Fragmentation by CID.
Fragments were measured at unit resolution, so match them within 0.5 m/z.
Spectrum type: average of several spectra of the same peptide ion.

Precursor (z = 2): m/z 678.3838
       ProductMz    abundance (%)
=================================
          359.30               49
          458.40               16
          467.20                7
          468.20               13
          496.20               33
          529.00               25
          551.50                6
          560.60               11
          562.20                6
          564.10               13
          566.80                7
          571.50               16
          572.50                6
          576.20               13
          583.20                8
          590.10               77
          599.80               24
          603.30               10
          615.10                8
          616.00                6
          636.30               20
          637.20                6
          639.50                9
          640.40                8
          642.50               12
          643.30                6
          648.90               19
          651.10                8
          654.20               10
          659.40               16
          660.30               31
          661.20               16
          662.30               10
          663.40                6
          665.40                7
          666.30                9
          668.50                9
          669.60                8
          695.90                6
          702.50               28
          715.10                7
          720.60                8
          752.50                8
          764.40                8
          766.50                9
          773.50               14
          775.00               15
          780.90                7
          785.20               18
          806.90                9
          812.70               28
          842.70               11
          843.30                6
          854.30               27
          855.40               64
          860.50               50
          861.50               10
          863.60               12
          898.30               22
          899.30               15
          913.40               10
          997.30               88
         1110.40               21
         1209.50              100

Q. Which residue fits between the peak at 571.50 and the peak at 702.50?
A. A residue mass of 131.04, that of methionine (M), matches the observed gap of 131.00.

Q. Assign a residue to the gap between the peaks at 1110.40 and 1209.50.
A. A difference of 99.10 is observed; it matches valine (V), residue mass 99.07.

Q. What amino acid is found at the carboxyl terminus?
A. Lysine, symbol K.

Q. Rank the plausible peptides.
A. Q(-17.03)TSPVSAMLVLVK
Est. probability: 99%

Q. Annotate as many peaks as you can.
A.
mz,ion
359.30,y3
458.40,y4
468.20,a5
496.20,b5
529.00,y10²⁺
571.50,y5
583.20,b6
636.30,b7-H2O
654.20,b7
702.50,y6
773.50,y7
785.20,b8
860.50,y8
861.50,y8 M+1
898.30,b9
899.30,b9 M+1
997.30,b10
1110.40,b11
1209.50,b12

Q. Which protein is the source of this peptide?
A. EGF-containing fibulin-like extracellular matrix protein 1 (Efemp1, O35568), residues 441 to 453.

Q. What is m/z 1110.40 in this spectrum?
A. The m/z 1110.40 peak is b11, meaning the first 11 residues (QTSPVSAMLVL), charge 1+.